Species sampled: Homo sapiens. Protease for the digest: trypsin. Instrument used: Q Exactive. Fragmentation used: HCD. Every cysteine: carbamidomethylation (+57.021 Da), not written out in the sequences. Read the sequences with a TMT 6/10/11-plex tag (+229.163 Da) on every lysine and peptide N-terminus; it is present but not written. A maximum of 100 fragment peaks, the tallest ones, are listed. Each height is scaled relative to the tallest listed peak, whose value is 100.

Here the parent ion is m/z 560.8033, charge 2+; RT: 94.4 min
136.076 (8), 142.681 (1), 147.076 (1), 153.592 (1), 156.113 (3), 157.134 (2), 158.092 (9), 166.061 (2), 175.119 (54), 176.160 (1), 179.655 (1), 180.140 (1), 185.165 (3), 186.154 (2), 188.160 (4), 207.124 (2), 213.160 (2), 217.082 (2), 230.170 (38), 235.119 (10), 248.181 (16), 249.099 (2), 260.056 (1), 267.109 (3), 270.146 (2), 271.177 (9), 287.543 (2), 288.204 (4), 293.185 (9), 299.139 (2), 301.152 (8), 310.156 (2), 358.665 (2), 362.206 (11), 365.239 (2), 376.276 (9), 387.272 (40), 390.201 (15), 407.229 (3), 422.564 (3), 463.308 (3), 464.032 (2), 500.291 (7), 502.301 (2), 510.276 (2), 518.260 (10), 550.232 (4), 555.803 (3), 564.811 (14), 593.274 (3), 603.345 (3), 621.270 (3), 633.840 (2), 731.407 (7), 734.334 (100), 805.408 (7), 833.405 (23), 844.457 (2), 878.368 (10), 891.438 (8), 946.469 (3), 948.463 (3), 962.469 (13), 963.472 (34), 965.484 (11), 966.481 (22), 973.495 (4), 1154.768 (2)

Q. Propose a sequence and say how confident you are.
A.
1. CQTDVLR, probability 0.99

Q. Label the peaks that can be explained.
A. y1-NH3 = 158.092, y1 = 175.119, int VL-CO = 185.165, int VL = 213.160, int TD = 217.082, whole tag = 230.170, y2-NH3 = 271.177, y2 = 288.204, a1 = 362.206, y3 = 387.272, b1 = 390.201, y4 = 502.301, b2 = 518.260, y5 = 603.345, y6 = 731.407, b4 = 734.334, a5 = 805.408, b5 = 833.405

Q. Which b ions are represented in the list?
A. b1, b2, b4 and b5.

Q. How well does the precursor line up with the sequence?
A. Computed m/z 560.8027, giving +1.0 ppm error.

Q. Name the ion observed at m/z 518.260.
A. Ion: b2. m/z: 518.260. Corresponds to the first 2 residues (CQ), charge 1+.

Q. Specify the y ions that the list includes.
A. y1, y2, y3, y4, y5 and y6.